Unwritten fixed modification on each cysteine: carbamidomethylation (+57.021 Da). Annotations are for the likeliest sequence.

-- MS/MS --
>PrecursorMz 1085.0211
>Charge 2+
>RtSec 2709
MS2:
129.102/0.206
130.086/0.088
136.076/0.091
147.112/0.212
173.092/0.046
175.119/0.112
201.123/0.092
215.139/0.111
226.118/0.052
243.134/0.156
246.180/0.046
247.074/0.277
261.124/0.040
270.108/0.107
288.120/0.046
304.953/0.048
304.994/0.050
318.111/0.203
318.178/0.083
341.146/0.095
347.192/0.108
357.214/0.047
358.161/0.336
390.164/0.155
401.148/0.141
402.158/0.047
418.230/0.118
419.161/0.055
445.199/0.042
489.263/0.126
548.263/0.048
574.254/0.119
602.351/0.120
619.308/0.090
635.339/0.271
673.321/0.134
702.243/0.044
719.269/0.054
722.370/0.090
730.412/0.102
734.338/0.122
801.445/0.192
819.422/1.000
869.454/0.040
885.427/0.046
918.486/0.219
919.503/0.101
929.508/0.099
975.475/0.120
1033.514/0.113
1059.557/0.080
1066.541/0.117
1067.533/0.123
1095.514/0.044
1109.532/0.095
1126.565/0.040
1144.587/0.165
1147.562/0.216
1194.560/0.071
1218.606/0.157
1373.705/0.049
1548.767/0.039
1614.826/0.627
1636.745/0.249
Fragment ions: y(1)+ +K 147.112, y(3)+ +GN 318.178, y(5)+ +TE 548.263, y(6)+ +A 619.308, y(7)+ +D 734.338, y(9)+ +QI 975.475, y(13)+ 1373.705, b(11)+ 1095.514, b(12)+ +V 1194.560, y(1)-H2O+ 129.102, y(1)-NH3+ 130.086, y(12)-NH3++ 635.339
ID: NPSASHSDSVLVQIDATEGNK 90%
PTMs: none; Chemical formula: C89H145N27O36; Calculated monoisotopic mass: 2168.0346 Da; Mass error: -3.2 ppm; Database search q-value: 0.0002; Protein: Intermembrane lipid transfer protein VPS13C (Vps13c, Q8BX70); Measured neutral mass: 2168.028 Da; Residues whose order the peaks leave open: N1-D8, S9-L11, Q13-I14, T17-E18, G19-N20

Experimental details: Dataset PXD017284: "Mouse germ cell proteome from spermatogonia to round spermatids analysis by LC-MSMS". The biological material was derived from Mus musculus. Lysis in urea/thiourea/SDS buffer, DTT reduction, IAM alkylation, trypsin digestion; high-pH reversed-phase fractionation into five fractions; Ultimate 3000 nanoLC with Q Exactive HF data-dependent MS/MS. Recorded for this sample: material: male germ cells; time: round spermatids; fraction: fraction 1. Digestion protease: trypsin. Mass spectrometer: Q Exactive HF. Fragmentation method: HCD.